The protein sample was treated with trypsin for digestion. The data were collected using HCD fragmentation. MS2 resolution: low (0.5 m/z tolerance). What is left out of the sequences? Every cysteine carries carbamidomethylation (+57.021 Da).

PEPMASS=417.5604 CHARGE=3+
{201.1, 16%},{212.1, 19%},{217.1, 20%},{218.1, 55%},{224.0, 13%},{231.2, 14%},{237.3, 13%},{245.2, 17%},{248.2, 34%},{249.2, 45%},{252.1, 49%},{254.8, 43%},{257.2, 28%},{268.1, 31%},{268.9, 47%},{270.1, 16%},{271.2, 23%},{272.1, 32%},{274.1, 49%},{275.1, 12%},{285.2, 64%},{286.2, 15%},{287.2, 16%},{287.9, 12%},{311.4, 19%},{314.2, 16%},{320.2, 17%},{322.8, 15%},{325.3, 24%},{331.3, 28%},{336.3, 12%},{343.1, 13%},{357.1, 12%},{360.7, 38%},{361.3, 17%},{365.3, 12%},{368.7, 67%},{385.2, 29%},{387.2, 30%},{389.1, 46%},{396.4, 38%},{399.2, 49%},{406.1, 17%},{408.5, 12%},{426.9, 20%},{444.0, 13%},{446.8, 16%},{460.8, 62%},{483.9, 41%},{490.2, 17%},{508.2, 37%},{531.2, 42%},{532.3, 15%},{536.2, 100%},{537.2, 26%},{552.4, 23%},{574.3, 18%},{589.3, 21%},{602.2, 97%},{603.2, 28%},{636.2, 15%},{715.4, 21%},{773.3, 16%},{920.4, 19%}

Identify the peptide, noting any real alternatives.
  FHGGHIAAEIAK - almost certain, 99%

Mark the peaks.
y2-NH3 201.1; y2 218.1; a2 257.2; b2 285.2; a3 or y3-NH3 314.2; b6^2 325.3; y3 331.3; b7^2 360.7; y11^3 368.7; b8-H2O^2 387.2; b8^2 396.4; b4 399.2; y8^2 426.9; b9^2 460.8; y10^2 483.9; y5 531.2; y5 M+1 532.3; b5 536.2; b5 M+1 537.2; y11^2 552.4; y6 602.2; y6 M+1 603.2; y7 715.4; b9 920.4